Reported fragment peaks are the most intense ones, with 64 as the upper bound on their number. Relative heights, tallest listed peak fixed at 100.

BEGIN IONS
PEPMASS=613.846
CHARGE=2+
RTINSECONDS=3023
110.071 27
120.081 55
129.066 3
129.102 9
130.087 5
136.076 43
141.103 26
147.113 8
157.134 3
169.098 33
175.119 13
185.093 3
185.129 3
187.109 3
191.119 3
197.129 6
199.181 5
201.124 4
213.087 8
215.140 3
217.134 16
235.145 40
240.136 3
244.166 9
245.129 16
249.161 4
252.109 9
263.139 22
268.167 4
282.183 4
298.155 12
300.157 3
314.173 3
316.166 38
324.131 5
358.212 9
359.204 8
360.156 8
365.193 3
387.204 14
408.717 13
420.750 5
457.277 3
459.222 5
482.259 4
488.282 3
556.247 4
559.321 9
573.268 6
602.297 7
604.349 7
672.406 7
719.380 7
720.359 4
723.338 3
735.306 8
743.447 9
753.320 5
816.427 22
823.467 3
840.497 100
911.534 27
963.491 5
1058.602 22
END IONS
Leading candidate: APFAPALAEALR (high)
Modified residues: none | Chemical formula: C57H91N15O15 | Monoisotopic mass: 1225.6819 Da | Backbone bonds with an ion: 8 of 11 | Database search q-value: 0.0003 | Measured neutral mass: 1225.677 Da | Stretches of unproven order: A1-P2, E9-L11
Peak assignments:
120.081	imm F
141.103	a2
157.134	internal AL-CO
169.098	b2
175.119	y1
185.129	internal AL
217.134	internal PF-CO
240.136	internal APA
245.129	internal PF
282.183	internal PAL
298.155	b3-H2O
314.173	internal LAE
316.166	b3
387.204	b4
420.750	y8^2
482.259	internal PALAE
488.282	y4
559.321	y5
672.406	y6
743.447	y7
823.467	y8-NH3
840.497	y8
911.534	y9
1058.602	y10

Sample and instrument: organism=Triticum aestivum. The sample: material: protoplasts; genotype: transient expression of TaSGT1-GFP; treatment: bait TaSGT1-GFP; time: 16 h after transfection; extract: immunoprecipitation eluate. Digestion was done with trypsin. Fragmentation used: HCD.